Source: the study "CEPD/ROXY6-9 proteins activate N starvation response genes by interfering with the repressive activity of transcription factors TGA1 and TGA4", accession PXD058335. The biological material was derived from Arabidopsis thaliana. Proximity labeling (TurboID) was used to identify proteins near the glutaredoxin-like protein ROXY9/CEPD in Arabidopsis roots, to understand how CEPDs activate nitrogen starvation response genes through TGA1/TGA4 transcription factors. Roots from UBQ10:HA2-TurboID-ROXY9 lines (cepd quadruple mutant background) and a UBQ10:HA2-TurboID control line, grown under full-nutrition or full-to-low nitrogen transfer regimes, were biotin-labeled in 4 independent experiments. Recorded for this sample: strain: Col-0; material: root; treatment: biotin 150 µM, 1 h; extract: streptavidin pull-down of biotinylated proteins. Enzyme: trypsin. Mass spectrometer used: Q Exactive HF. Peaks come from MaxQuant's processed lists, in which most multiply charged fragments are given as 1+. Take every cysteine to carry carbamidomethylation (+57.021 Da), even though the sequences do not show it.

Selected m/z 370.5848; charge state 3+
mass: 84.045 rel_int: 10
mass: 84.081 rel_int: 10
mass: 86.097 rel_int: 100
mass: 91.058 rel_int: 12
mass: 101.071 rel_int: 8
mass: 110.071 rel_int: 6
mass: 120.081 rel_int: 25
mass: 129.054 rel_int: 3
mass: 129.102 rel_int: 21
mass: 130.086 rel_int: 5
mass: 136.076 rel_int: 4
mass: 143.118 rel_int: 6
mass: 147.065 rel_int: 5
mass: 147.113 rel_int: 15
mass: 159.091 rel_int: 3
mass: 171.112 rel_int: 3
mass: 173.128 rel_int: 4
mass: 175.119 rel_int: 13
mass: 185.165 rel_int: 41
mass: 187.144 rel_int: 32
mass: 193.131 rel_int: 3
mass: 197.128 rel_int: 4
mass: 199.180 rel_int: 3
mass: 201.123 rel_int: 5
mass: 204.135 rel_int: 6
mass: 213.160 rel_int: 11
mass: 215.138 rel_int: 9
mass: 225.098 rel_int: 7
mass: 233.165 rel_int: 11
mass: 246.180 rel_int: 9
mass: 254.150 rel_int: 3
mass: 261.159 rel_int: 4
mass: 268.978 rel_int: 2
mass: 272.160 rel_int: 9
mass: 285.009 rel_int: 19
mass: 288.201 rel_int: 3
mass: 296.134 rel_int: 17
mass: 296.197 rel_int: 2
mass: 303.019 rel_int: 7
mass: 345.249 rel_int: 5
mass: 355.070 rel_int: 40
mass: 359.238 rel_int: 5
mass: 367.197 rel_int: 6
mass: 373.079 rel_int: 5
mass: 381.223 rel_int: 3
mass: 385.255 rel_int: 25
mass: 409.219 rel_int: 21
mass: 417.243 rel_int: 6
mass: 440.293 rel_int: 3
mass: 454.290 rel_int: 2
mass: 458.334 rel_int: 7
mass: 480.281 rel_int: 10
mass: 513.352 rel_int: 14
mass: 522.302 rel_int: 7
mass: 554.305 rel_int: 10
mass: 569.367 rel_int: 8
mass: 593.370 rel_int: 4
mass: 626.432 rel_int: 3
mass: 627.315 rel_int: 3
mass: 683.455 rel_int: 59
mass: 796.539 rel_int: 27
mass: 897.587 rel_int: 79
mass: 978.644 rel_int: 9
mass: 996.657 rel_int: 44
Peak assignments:
175.119 → y1
288.201 → y2
385.255 → y3
193.131 → y3++
513.352 → y4
626.432 → y5
683.455 → y6
796.539 → y7
897.587 → y8
996.657 → y9
213.160 → b2
440.293 → y8-H2O++
978.644 → y9-H2O
296.197 → b3-H2O
185.165 → a2
143.118 → internal-LG-CO
171.112 → internal-LG
173.128 → internal-VT-CO
187.144 → internal-TL-CO
197.128 → internal-TL-H2O
201.123 → internal-VT
215.138 → internal-TL
254.150 → internal-TLG-H2O
272.160 → internal-TLG
84.081 → imm K-NH3
86.097 → imm L/I
Leading candidate: LVTLGIKPIR 0.99
Mods: none
Formula: C52H96N14O12
Error: -0.6 ppm
Explained intensity: 60%
Cleavages seen: 9 of 9
Protein's organism: Arabidopsis thaliana
Residues whose order the peaks leave open: none